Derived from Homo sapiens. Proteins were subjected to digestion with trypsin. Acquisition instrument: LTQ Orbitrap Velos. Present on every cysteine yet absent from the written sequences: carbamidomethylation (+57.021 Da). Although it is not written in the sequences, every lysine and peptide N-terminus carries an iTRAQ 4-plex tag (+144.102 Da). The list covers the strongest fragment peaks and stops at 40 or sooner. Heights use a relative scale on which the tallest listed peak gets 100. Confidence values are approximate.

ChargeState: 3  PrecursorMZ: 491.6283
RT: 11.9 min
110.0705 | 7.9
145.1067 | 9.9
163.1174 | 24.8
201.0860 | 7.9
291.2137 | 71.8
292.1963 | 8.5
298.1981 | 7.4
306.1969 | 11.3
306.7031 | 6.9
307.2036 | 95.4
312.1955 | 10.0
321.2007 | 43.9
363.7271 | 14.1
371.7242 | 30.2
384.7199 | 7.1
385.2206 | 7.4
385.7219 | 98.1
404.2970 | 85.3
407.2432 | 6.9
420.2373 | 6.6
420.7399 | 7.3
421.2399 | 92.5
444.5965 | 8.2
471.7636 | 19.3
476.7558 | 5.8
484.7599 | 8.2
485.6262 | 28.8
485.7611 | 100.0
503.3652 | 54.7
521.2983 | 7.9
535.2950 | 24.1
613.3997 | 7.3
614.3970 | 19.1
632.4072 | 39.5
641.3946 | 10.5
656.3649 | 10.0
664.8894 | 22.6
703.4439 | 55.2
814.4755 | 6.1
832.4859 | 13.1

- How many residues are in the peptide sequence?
  9 residues.

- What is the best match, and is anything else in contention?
  KSHEAEVLK
P(correct): 99%
Other possibilities: none

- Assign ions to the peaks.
  b6²⁺ at 485.7611, b4²⁺ at 385.7219, b5²⁺ at 421.2399, y2 at 404.2970, y1 at 291.2137, y5 at 703.4439, y3 at 503.3652, b3²⁺ at 321.2007, y4 at 632.4072, p-H2O³⁺ at 485.6262, b7²⁺ at 535.2950, y4-H2O at 614.3970, y6 at 832.4859, b3 at 641.3946, b3-H2O²⁺ at 312.1955, cleaved tag at 145.1067, imm. H at 110.0705, internal-EA at 201.0860, a3 at 613.3997, y6-H2O at 814.4755, b6-H2O²⁺ at 476.7558